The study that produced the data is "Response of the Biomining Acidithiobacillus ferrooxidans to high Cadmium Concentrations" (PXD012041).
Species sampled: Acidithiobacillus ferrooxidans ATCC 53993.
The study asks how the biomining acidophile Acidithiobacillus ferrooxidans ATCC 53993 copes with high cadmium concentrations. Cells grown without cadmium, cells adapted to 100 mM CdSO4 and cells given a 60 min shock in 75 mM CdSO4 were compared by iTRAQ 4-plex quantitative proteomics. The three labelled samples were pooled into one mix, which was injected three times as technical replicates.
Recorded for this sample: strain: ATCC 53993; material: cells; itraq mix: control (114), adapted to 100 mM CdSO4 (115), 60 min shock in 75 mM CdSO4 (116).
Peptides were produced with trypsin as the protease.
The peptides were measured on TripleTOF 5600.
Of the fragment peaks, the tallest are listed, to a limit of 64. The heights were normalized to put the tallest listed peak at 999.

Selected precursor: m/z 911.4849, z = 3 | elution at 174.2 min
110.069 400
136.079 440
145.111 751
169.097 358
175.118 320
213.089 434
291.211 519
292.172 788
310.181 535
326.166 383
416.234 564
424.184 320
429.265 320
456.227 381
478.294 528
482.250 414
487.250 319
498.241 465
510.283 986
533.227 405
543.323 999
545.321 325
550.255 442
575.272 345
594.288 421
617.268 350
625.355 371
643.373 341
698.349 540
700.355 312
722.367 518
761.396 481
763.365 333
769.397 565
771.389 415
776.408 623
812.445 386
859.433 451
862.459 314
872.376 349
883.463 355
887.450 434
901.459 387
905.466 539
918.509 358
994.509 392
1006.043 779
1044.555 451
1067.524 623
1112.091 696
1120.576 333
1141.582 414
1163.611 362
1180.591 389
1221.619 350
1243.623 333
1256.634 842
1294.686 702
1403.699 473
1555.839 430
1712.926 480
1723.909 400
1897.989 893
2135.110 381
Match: [iTRAQ4plex]-FFAPDLPAPLVFPDREILPYDR
Certainty: fairly high, 90%
Molecular formula: C129[13C]3H194N29[15N]O33
Calculated monoisotopic mass: 2731.4496 Da
Mass error: -6.1 ppm
Matched intensity: 30%
Protein match: Transcription-repair-coupling factor (mfd, A0A2W1K7B8)
Position in protein: 61-82
Protein's organism: Acidithiobacillus ferrooxidans
Stretches of unproven order: F2-A3, P4-D5, P7-R15, E16-L18, P19-D21
Identified fragments: 175.118 = y1 | 550.255 = y4 | 905.466 = y7 | 1897.989 = y16 | 1006.043 = y17^2+ | 1112.091 = y19^2+ | 292.172 = b1 | 510.283 = b3 | 722.367 = b5 | 533.227 = y4-17 | 887.450 = y7-18 | 1044.555 = y8-17 | 1256.634 = y10-17 | 1403.699 = y11-17 | 1712.926 = y14-17